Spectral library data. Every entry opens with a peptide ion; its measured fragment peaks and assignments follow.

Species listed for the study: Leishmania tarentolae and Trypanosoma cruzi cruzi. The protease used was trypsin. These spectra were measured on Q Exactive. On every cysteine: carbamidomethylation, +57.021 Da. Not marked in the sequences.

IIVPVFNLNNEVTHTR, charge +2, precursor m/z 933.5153
169.133/17.6 <internal-VP-CO>,171.312/2.4,175.118/4.7 <y1+>,178.053/2.4,186.715/2.2
197.128/18.7 <internal-VP>,199.180/36.1 <a2+>,210.025/8.9,219.343/2.1,220.817/2.3
227.175/63.2 <b2+>,248.124/2.2,262.117/2.1 <internal-FN>,276.166/7.7 <y2+>,296.195/3.4 <internal-VPV>
326.243/8.8 <b3+>,344.196/6.6 <internal-PVF>,413.224/6.5 <y3+>,423.295/3.1 <b4+>,458.240/8.9 <internal-PVFN>
514.274/13.4 <y4+>,571.320/4.7 <internal-PVFNL>,613.340/5.8 <y5+>,664.318/3.2 <y11-NH3++>,672.835/17.6 <y11++>
742.388/4.7 <y6+>,753.866/4.3,761.891/3.1 <y13-H2O++>,762.380/13.8 <y13-NH3++>,770.896/67.1 <y13++>
796.398/2.6,820.432/16.8 <y14++>,820.947/3.1,856.423/6.2 <y7+>,953.445/3.2 <y8-NH3+>
970.469/23.5 <y8+>,1027.033/3.0,1083.554/17.8 <y9+>,1197.598/24.7 <y10+>,1268.672/2.7
1327.640/5.4 <y11-NH3+>,1344.658/31.7 <y11+>,1345.693/2.7,1443.721/7.6 <y12+>,1523.764/9.1 <y13-NH3+>
1540.786/100.0 <y13+>,1639.848/10.3 <y14+>
Confidence in the match: 99%

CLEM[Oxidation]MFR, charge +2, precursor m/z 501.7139
69.447/2.0,70.066/2.0,86.097/11.6 <L/I immonium>,97.505/5.9,101.288/2.6
102.055/6.0 <E immonium>,104.053/2.3 <M immonium>,108.891/2.0,112.088/2.2 <R-NH3 immonium>,116.017/5.0
128.939/1.9,129.102/3.2,133.043/29.7 <a1+>,155.117/7.1,161.038/5.0
175.119/13.0 <y1+>,183.112/5.2,201.106/3.0,210.024/2.4,215.139/2.4
228.116/5.8,229.100/21.8,246.126/100.0 <a2+>,274.122/9.6 <b2+>,322.187/10.7 <y2+>
386.828/2.4,403.161/3.9 <b3+>,436.202/2.3 <y3-NH3+>,453.229/12.8 <y3+>,460.708/3.3
461.204/3.4,536.265/14.1 <y4-CH4SO+>,600.262/13.5 <y4+>,647.292/9.7,665.306/56.8 <y5-CH4SO+>
711.299/2.9 <y5-H2O+>,729.307/27.3 <y5+>,778.389/10.1 <y6-CH4SO+>,842.391/5.0 <y6+>
Confidence in the match: 99%

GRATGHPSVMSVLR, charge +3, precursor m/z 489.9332
110.072/73.6 <H immonium>,110.816/9.2,116.071/10.3,120.081/16.2,129.103/21.7
136.075/10.3,157.097/35.8 <internal-PS-CO>,160.043/12.7,167.081/13.2 <internal-PS-H2O>,171.071/8.7
173.129/11.5,175.119/53.2 <y1+>,178.053/15.1,185.092/45.5 <internal-PS>,210.026/16.7
266.149/15.4 <internal-PSV-H2O>,271.177/15.2 <y2-NH3+>,276.653/22.5,284.159/24.8 <internal-PSV>,313.805/10.2
333.967/9.6,419.995/16.6,443.236/22.6 <b5+>,474.303/41.0 <y4+>,536.306/11.8
552.300/65.6 <a6+>,580.296/100.0 <b6+>,605.345/72.3 <y5+>,606.340/18.1,704.414/64.0 <y6+>
791.439/69.6 <y7+>,888.494/29.4 <y8+>
Confidence in the match: 99%

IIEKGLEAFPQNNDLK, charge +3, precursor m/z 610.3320
129.102/6.6 <y1-H2O+>,130.050/8.0,130.087/2.2 <y1-NH3+>,143.118/1.4,147.077/10.2
147.113/3.4 <y1+>,149.045/1.9,160.043/1.5,165.593/1.1,167.055/6.0
171.113/2.1,173.129/1.0,176.020/1.7,178.053/5.4,187.042/1.6
199.181/7.2 <a2+>,210.026/5.2,219.153/1.1,221.084/5.3,225.043/2.1
225.099/1.9,226.119/2.7,227.175/2.4 <b2+>,229.671/1.1,239.095/26.0
260.196/6.3 <y2+>,285.009/9.0,288.254/1.3,296.925/1.4,299.062/21.4
355.070/100.0,371.100/1.7,371.192/1.3,373.080/10.6,374.254/1.1
415.035/7.0,418.996/6.9,455.149/1.8,474.909/1.5,489.058/1.2
492.930/1.3,499.286/3.1,569.234/6.4,580.027/3.6,586.275/1.5 <y5-NH3+>
603.315/3.3 <y5+>,620.673/1.4,628.325/2.7,646.355/1.5,714.354/1.7
731.374/2.4 <y6+>,783.463/2.9 <b7+>,828.419/17.4 <y7+>,854.498/6.6 <b8+>,975.487/1.6 <y8+>
1694.845/1.6
Confidence in the match: 99%

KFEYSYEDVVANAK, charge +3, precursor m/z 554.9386
119.049/6.0,120.081/6.9 <F immonium>,129.103/18.6 <y1-H2O+>,130.050/2.3,130.086/4.8 <y1-NH3+>
136.076/100.0 <Y immonium>,143.118/2.8 <internal-VA-CO>,147.044/2.3,147.113/11.0 <y1+>,153.103/2.7
171.113/7.8 <internal-VA>,171.149/4.1 <internal-VV-CO>,178.053/9.2,186.088/6.1 <internal-AN>,187.108/11.8 <internal-DV-CO>
199.071/2.6,199.144/3.4 <internal-VV>,210.025/11.2,211.010/4.7,215.103/6.6 <internal-DV>
218.150/14.1 <y2+>,223.108/7.0 <internal-YS-CO>,227.066/4.5 <internal-ED-H2O>,231.149/2.5,245.077/4.4 <internal-ED>
246.158/2.5,247.144/4.9,251.102/3.6 <internal-YS>,257.125/2.6 <internal-ANA>,265.118/2.8 <internal-EY-CO>
276.171/3.5 <b2+>,277.119/3.7 <internal-FE>,285.156/8.9 <internal-VAN>,293.114/3.8 <internal-EY>,314.170/3.4 <internal-DVV>
315.167/8.3 <y3-NH3+>,316.166/2.2,328.198/3.8,332.193/17.4 <y3+>,356.193/6.5 <internal-VANA>
380.144/3.9 <internal-EYS>,385.211/3.1 <internal-DVVA>,386.205/5.5 <y4-NH3+>,387.203/3.4 <b3-H2O+>,403.230/42.2 <y4+>
405.213/6.6 <b3+>,408.141/3.5 <internal-YED>,474.236/2.9,502.299/62.1 <y5+>,543.205/2.2 <internal-EYSY>
568.277/8.7 <b4+>,601.369/11.7 <y6+>,609.300/2.1,620.271/2.3,637.298/11.3 <b5-H2O+>
655.309/14.8 <b5+>,677.319/2.2,716.393/20.3 <y7+>,790.375/4.2 <a6+>,800.359/3.3 <b6-H2O+>
818.374/12.3 <b6+>,845.440/5.8 <y8+>,947.417/3.9 <b7+>,1062.442/22.2 <b8+>
Confidence in the match: 99%